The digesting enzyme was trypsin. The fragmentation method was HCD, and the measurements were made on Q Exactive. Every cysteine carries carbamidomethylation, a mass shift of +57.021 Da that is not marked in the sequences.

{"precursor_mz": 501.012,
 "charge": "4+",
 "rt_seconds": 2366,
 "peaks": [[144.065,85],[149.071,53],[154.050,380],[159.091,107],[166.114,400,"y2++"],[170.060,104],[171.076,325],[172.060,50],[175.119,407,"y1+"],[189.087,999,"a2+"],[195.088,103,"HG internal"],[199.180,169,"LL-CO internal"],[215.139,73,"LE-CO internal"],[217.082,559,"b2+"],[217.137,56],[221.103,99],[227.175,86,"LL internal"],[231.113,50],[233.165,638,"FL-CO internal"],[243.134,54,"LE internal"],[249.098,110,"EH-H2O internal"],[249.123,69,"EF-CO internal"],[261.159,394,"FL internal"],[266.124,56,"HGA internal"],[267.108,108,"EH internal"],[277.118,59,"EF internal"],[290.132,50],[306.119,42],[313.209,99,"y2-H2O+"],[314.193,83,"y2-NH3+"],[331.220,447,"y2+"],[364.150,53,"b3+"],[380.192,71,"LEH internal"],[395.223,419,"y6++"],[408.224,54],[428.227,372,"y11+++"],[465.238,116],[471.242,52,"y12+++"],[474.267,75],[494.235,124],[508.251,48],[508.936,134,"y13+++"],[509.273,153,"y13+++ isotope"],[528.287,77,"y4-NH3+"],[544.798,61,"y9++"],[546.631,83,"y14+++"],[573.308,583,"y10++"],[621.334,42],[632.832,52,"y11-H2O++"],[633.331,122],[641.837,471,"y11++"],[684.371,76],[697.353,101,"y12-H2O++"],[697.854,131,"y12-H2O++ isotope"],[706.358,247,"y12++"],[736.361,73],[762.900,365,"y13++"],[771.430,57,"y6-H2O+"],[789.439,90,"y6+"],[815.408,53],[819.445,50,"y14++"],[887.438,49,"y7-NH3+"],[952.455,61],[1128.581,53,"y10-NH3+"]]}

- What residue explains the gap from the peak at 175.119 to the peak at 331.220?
  gap=156.101; residue=arginine (R); residue mass=156.101

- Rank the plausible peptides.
  SEFLLEHGAIDMIVDRR 0.99

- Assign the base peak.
  The peak at m/z 189.087 belongs to a2+, i.e. the first 2 residues (SE), charge 1+, minus CO.